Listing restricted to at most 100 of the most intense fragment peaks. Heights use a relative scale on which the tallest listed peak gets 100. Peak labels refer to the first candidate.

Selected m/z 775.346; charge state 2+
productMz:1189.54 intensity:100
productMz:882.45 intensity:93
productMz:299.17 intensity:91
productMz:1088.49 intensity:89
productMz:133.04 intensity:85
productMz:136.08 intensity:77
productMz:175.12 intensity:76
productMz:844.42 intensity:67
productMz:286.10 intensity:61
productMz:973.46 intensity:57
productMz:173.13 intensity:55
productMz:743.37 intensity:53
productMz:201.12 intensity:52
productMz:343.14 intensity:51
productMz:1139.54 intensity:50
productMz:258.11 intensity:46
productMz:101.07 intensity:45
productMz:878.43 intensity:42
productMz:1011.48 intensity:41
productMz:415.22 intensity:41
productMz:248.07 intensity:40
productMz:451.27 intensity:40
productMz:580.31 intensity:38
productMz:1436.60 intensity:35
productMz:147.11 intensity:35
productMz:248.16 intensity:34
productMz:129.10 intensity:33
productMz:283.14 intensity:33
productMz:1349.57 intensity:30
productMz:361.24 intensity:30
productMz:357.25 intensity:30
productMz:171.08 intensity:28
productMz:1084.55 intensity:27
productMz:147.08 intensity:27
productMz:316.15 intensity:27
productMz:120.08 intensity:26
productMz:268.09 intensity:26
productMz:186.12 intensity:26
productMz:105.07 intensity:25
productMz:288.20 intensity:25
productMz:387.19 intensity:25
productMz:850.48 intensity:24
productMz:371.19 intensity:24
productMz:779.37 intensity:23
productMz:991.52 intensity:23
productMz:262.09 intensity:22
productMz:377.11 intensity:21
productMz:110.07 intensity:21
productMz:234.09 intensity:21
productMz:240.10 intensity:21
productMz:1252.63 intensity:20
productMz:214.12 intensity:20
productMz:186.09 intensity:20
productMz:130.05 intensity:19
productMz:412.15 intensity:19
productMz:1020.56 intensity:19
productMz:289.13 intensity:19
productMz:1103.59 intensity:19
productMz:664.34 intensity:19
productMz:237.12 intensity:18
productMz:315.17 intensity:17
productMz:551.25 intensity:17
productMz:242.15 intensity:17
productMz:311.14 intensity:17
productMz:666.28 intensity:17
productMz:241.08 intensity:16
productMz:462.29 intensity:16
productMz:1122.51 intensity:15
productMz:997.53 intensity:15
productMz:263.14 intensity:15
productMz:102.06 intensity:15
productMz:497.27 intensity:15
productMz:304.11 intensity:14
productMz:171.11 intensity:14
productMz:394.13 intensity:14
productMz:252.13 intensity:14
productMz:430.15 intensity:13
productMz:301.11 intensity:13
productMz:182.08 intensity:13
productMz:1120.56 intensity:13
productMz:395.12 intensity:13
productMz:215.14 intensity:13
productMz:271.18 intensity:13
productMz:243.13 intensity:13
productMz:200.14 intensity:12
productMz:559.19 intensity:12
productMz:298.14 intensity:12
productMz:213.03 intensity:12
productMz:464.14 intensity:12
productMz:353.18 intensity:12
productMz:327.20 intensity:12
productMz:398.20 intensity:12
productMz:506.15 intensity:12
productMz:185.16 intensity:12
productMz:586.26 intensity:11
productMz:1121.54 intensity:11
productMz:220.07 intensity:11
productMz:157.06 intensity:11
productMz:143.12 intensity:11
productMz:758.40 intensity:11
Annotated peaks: y9 (1189.54); y8 (1088.49); C(cam) immonium (133.04); Y immonium (136.08); y1 (175.12); y6 (844.42); y7 (973.46); a2 (173.13); y5 (743.37); b2 (201.12); b3-H2O (343.14); y3 (451.27); y4 (580.31); y11 (1436.60); y10 (1349.57); y2 (288.20); int C(cam)TD (377.11); y10-H2O^2+ (666.28); E immonium (102.06); y2-NH3 (271.18); int SC(cam)TD (464.14); int C(cam)TDE (506.15); y9-H2O^2+ (586.26)
Proposed peptide: ISC(cam)TDETYEYLR 0.99
Modifications: carbamidomethylation on C3; Chemical formula: C66H100N16O25S; Monoisotopic mass: 1548.6766 Da; Explained intensity: 36%; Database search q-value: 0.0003; Observed mass: 1548.677 Da; Cleavage: one end was not made by the enzyme

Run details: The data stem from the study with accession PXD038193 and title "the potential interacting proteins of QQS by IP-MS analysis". Species: Arabidopsis thaliana. Sample conditions: material: anthers; time: flower stage 12-15; genotype: wild type; extract: anti-FLAG immunoprecipitation. The digesting enzyme was trypsin. Which instrument and fragmentation? LTQ and HCD.